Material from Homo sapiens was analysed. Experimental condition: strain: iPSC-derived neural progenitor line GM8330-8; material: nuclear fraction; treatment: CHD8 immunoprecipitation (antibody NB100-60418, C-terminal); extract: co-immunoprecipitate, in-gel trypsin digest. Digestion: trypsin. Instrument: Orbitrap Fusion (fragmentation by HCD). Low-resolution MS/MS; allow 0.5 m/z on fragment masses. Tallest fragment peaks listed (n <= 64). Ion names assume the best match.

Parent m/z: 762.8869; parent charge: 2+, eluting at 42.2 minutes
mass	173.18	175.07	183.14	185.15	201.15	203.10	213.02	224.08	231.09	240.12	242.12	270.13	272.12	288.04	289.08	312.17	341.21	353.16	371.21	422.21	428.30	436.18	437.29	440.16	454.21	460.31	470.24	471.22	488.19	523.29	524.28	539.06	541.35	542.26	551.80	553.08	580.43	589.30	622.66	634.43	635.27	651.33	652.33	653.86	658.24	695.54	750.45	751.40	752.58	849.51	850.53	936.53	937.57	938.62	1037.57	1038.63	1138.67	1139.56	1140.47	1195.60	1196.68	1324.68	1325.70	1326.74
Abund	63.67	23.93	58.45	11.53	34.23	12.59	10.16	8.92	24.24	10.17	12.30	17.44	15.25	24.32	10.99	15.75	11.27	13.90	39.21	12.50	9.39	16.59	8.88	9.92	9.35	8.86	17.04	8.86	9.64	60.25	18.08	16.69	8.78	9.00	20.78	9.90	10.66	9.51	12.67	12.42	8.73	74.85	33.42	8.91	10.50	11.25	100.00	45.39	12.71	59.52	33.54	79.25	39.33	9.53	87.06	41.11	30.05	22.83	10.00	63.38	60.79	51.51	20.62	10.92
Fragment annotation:
* 175.07 = y1 +R
* 436.18 = y3 +FN
* 523.29 = y4 +S
* 651.33 = y5 +Q
* 750.45 = y6 +V
* 849.51 = y7 +V
* 936.53 = y8 +S
* 1037.57 = y9 +T
* 1138.67 = y10 +T
* 1195.60 = y11 +G
* 1324.68 = y12 +Q[+0.9840]
* 201.15 = b2 +VT
* 488.19 = b5 +Q[+0.9840]GT
* 589.30 = b6 +T
* 272.12 = y2-NH3
* 183.14 = b2-H2O
* 312.17 = b3-H2O
* 470.24 = b5-H2O
* 658.24 = b7-H2O
* 173.18 = a2
* 460.31 = a5
* 524.28 = y4 M+1
* 652.33 = y5 M+1
* 751.40 = y6 M+1
* 850.53 = y7 M+1
* 937.57 = y8 M+1
* 1038.63 = y9 M+1
* 1139.56 = y10 M+1
* 1325.70 = y12 M+1
Peptide call: VTQ[+0.9840]GTTSVVQSFNR
How sure: 0.90
Modified residues: deamidation on Q3
Monoisotopic mass: 1523.7580 Da
Backbone bonds with an ion: 11 of 13
Order not fixed by the main ion series: V1-T2, F12-N13